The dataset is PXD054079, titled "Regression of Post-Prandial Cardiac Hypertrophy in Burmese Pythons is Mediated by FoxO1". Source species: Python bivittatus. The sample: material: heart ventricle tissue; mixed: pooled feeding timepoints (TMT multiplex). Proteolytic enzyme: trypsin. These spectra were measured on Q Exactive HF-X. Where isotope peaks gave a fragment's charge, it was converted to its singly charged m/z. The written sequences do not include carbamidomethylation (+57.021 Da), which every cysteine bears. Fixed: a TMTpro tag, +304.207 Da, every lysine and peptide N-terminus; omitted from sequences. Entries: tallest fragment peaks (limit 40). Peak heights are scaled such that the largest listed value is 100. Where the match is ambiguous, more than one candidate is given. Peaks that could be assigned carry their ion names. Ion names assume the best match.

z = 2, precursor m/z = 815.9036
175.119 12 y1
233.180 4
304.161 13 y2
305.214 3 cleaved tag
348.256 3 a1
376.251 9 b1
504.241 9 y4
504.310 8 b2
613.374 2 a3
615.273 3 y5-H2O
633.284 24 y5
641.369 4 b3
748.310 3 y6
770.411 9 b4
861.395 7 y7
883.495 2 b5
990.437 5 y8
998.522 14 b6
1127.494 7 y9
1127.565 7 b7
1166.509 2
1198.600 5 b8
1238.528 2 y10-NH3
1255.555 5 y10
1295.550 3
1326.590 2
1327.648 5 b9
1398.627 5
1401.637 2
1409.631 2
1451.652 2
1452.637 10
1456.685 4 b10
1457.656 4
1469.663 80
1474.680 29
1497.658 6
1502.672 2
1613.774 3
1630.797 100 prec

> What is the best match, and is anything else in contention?
AQHELDEAEER
Reliability: 0.99

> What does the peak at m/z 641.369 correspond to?
m/z 641.369, ion b3, the first 3 residues (AQH), charge 1+.